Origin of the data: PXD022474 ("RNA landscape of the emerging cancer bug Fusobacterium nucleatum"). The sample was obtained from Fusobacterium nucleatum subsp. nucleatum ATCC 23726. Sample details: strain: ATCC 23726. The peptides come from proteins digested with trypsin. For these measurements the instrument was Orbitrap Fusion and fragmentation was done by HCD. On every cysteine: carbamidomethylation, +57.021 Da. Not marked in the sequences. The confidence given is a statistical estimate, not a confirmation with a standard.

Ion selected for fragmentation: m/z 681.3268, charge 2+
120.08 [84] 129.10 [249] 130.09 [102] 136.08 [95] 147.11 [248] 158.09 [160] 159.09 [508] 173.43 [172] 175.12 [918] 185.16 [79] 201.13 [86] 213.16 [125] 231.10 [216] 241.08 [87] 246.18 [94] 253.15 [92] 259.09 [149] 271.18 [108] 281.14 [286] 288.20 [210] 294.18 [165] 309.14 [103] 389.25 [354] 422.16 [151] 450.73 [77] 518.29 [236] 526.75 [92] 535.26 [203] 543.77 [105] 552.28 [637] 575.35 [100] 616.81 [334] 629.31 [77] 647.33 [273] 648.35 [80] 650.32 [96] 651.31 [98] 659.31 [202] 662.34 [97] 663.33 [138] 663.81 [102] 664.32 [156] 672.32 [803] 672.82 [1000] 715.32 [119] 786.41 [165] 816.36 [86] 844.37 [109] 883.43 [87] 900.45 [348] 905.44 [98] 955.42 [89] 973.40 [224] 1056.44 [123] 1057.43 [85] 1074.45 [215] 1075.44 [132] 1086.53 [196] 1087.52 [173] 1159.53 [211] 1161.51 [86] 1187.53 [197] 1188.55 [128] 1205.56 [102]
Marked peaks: 175.12 y1+ +R | 288.20 y2+ +L | 389.25 y3+ +T | 518.29 y4+ +E | 647.33 y5+ +E | 552.28 y8++ +WNR | 616.81 y9++ +E | 259.09 b2+ +EE | 715.32 b5+ +WNR | 844.37 b6+ +E | 973.40 b7+ +E | 1074.45 b8+ +T | 1187.53 b9+ +L | 158.09 y1-NH3+ | 271.18 y2-NH3+ | 786.41 y6-NH3+ | 900.45 y7-NH3+ | 450.73 y7-NH3++ | 1086.53 y8-NH3+ | 543.77 y8-NH3++ | 241.08 b2-H2O+ | 1056.44 b8-H2O+ | 1057.43 b8-NH3+ | 231.10 a2+ | 816.36 a6+ | 672.32 precursor-H2O++ | 672.82 precursor-NH3++ | 159.09 Imm-W
Sequence: EEWNREETLR - confident
PTMs: none
Chemical formula: C57H88N18O21
Monoisotopic mass: 1360.6371 Da
Precursor mass error: +1.4 ppm
Explained intensity: 63%
Bond coverage: 7 of 9
Protein: Cysteine desulfurase (nifS, D5RE20)
Organism: Fusobacterium nucleatum
Neutral mass: 1360.639 Da
Residues the ladder does not order: W3-R5